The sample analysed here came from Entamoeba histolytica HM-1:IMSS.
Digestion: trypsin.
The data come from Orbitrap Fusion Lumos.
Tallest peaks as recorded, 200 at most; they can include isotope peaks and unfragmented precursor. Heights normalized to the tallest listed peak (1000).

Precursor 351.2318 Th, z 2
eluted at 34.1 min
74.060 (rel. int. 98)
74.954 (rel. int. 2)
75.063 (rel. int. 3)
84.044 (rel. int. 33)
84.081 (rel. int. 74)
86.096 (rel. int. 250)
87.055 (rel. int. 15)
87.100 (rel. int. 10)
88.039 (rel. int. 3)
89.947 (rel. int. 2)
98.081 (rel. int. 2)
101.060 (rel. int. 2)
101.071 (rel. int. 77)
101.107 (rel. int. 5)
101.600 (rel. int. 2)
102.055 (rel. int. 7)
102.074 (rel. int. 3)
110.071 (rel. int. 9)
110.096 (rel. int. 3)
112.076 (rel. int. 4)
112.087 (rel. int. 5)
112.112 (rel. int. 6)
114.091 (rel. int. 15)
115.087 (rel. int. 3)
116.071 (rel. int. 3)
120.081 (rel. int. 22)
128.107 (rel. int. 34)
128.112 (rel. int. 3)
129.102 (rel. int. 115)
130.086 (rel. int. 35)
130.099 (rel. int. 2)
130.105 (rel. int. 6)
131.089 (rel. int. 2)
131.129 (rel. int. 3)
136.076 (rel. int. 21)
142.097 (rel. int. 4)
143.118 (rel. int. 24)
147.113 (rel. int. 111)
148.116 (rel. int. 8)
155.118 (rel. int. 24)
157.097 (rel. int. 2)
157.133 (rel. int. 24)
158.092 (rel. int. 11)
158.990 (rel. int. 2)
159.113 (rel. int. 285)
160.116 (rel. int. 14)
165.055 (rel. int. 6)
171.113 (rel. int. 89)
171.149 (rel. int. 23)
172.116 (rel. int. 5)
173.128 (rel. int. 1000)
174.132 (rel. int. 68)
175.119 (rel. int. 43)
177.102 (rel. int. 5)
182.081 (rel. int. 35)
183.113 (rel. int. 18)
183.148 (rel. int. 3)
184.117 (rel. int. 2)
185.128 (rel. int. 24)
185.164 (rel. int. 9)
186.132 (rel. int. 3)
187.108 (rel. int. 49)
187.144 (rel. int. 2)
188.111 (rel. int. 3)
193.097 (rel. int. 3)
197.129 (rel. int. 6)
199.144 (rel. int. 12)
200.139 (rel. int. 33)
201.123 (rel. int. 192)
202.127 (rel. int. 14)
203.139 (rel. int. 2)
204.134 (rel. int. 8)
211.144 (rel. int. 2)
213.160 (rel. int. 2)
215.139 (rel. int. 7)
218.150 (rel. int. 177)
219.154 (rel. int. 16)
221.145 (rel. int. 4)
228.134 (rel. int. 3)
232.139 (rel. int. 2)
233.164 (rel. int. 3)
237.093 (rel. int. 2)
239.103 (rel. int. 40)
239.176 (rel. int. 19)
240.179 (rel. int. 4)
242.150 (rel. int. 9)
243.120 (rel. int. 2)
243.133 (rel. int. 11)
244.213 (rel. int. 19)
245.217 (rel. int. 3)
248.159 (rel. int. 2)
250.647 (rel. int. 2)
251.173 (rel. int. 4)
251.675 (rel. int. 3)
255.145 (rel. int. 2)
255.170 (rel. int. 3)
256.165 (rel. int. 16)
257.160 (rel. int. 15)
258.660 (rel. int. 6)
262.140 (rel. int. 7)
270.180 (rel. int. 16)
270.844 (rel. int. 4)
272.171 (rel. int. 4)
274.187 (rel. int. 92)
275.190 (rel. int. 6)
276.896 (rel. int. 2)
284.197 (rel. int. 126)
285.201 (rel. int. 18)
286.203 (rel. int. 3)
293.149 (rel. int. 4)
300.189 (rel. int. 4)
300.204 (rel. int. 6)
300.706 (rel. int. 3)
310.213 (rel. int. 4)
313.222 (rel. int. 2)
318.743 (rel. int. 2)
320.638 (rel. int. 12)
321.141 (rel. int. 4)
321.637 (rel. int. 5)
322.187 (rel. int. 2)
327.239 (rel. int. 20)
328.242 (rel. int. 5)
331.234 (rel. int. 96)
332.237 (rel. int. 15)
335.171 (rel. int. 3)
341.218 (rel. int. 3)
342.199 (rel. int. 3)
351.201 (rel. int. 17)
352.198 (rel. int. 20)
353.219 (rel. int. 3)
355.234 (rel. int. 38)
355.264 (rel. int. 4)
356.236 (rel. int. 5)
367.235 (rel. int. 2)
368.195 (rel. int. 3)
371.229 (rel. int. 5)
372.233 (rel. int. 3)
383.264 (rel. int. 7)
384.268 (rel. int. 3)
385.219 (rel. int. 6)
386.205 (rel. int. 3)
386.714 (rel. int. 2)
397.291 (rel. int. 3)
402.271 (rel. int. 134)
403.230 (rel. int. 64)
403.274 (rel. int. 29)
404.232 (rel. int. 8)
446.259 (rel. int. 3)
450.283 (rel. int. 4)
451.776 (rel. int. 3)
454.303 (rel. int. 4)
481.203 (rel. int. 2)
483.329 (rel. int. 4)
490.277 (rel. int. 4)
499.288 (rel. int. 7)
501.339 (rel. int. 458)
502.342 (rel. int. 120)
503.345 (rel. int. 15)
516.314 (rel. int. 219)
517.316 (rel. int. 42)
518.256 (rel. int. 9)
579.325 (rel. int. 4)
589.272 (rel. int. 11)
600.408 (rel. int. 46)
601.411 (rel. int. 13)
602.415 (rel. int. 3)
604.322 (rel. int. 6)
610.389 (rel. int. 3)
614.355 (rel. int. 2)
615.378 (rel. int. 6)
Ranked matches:
* TVVALAK | 0.99
Elemental formula: C32H60N8O9; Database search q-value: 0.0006; Precursor neutral mass: 700.449 Da
Explained peaks: {"74.06": "a1", "75.06": "a1 M+1", "84.08": "immonium K-NH3", "86.10": "immonium L/I", "87.10": "immonium L/I M+1", "101.11": "immonium K", "129.10": "y1-H2O", "130.09": "y1-NH3", "130.11": "y1-H2O M+1", "131.09": "y1-NH3 M+1", "143.12": "internal VA-CO", "147.11": "y1", "148.12": "y1 M+1", "157.13": "internal AL-CO", "171.11": "internal VA", "171.15": "internal VV-CO", "172.12": "internal VA M+1", "173.13": "a2", "174.13": "a2 M+1", "183.11": "b2-H2O", "184.12": "b2-H2O M+1", "185.13": "internal AL", "186.13": "internal AL M+1", "199.14": "internal VV", "200.14": "y2-H2O", "201.12": "b2", "202.13": "b2 M+1", "218.15": "y2", "219.15": "y2 M+1", "251.17": "y5++", "256.17": "internal ALA", "270.18": "internal VVA", "284.20": "internal VAL", "285.20": "internal VAL M+1", "286.20": "internal VAL M+2", "300.19": "b3", "313.22": "y3-H2O", "331.23": "y3", "332.24": "y3 M+1", "353.22": "b4-H2O", "355.23": "internal VALA", "356.24": "internal VALA M+1", "371.23": "b4", "383.26": "internal VVAL", "384.27": "internal VVAL M+1", "402.27": "y4", "403.27": "y4 M+1", "501.34": "y5", "502.34": "y5 M+1", "503.35": "y5 M+2", "600.41": "y6", "601.41": "y6 M+1", "602.42": "y6 M+2"}